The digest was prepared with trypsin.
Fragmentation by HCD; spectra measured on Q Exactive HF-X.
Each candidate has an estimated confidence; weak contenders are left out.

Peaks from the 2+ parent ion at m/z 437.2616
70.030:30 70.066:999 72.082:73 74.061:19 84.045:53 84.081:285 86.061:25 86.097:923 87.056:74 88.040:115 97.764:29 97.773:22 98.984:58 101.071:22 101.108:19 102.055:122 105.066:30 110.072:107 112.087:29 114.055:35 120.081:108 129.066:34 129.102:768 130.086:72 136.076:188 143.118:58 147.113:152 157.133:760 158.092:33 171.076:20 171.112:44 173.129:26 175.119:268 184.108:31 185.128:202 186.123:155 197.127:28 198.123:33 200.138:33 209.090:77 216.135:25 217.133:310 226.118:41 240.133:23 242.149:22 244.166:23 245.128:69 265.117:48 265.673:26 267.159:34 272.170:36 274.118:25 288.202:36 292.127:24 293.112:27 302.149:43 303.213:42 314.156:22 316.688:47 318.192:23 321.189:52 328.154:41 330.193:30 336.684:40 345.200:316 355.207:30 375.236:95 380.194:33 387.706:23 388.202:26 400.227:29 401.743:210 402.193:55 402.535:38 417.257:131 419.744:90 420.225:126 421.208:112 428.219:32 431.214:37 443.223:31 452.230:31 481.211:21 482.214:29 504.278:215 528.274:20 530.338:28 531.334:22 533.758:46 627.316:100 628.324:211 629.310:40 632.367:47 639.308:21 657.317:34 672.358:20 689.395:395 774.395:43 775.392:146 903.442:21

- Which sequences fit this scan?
  ALGKESLR, 99%

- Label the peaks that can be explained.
  imm. E-H2O at 84.045, imm. K-NH3 at 84.081, imm. L/I at 86.097, imm. K at 101.108, imm. E at 102.055, imm. R-NH3 at 112.087, a2 at 157.133, y1-NH3 at 158.092, y1 at 175.119, b2 at 185.128, b3 at 242.149, y2 at 288.202, y5^2+ at 316.688, y6-NH3^2+ at 336.684, y6^2+ at 345.200, y3 at 375.236, y7^2+ at 401.743, y4 at 504.278, y5 at 632.367, y6-NH3 at 672.358, y6 at 689.395

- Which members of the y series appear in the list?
  y1, y2, y3, y4, y5, y6 and y7.

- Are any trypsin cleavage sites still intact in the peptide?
  Missed sites: 1, after K4.

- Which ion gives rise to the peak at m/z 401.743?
  m/z 401.743, ion y7^2+, the last 7 residues (LGKESLR), charge 2+.